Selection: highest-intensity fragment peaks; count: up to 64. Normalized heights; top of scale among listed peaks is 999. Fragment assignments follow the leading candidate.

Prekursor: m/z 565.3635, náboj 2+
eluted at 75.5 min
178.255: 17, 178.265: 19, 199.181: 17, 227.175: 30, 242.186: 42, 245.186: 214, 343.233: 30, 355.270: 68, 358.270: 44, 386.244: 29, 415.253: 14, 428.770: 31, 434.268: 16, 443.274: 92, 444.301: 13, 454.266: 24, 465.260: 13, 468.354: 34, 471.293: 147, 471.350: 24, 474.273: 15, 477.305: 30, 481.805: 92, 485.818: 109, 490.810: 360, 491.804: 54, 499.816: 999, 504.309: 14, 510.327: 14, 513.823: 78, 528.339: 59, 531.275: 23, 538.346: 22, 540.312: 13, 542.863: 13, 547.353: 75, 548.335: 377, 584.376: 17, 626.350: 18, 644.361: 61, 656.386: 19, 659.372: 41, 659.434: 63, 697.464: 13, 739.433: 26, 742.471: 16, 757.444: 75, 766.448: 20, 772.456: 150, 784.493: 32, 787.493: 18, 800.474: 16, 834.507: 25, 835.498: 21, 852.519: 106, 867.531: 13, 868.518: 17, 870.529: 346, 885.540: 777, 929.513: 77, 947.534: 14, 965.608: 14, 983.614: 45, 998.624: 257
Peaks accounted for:
b9^2	499.816
b8	885.540
b9-H2O^2	490.810
b9	998.624
y2	245.186
b7	772.456
b4	471.293
b8^2	443.274
y6	659.434
y9-H2O	983.614
y3	358.270
b6	659.372
b3	343.233
y2-H2O	227.175
y4	471.350
b4-NH3	454.266
y7	787.493
b8-NH3	868.518
b8-H2O^2	434.268
internal-STLL	415.253
b8-H2O	867.531
b5-H2O	540.312
Possible identities: {"KTLQSTLLLL": "98%"}
Chemical formula: C52H96N12O15
Monoisotopic mass: 1128.7118 Da
Share of listed intensity explained: 61%
Backbone bonds with an ion: 6 of 9
From protein: Mimecan (OGN, P20774)
Precursor neutral mass: 1128.712 Da

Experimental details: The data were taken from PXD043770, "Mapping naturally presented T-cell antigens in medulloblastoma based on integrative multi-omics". The sample comes from Homo sapiens. Sample conditions: material: brain tumor tissue; clinical group: medulloblastoma; extract: HLA class I immunoprecipitation (W6/32). Was there a digestion step? No, the peptides were measured without protease treatment. Fragmentation was carried out by CID, with Orbitrap Fusion Lumos as the instrument.